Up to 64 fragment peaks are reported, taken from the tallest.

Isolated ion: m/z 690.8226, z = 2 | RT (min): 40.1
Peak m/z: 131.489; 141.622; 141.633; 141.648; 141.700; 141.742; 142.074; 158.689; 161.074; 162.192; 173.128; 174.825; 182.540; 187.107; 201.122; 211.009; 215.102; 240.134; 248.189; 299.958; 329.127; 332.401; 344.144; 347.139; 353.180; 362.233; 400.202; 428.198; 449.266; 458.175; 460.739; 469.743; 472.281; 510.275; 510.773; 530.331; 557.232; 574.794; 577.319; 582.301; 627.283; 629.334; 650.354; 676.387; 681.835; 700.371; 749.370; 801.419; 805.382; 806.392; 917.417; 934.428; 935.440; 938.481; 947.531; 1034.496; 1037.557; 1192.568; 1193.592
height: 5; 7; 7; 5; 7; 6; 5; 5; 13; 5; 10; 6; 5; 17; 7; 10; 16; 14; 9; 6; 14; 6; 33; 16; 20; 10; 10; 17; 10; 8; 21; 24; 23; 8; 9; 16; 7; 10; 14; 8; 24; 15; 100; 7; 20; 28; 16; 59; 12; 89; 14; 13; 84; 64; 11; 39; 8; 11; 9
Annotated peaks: 248.189 = y2; 362.233 = y3; 449.266 = y4; 577.319 = y5; 749.370 = y7; 806.392 = y8; 935.440 = y9; 1034.496 = y10; 1192.568 = y12; 347.139 = b4; 917.417 = y9-H2O; 329.127 = b4-H2O; 428.198 = b5-H2O; 557.232 = b6-H2O; 161.074 = a2
Best match: GMGTVEGGDQSNPK(+4)
Reliability: secure, 99%
PTMs: a SILAC label on K14
Backbone bonds with an ion: 9 of 13
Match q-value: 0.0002
Protein match: Treacle protein (TCOF1, Q13428)
Protein positions: 1424-1437
Species: Homo sapiens
Measured neutral mass: 1379.631 Da

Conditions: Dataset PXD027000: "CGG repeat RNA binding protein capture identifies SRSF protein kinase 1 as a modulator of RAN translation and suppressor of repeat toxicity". Sampled organism(s): Homo sapiens. The sample: strain: HEK293T; material: cells; extract: FLAG pull-down of PP7-tagged RNA. Enzyme: trypsin. Setup: Orbitrap Fusion, HCD.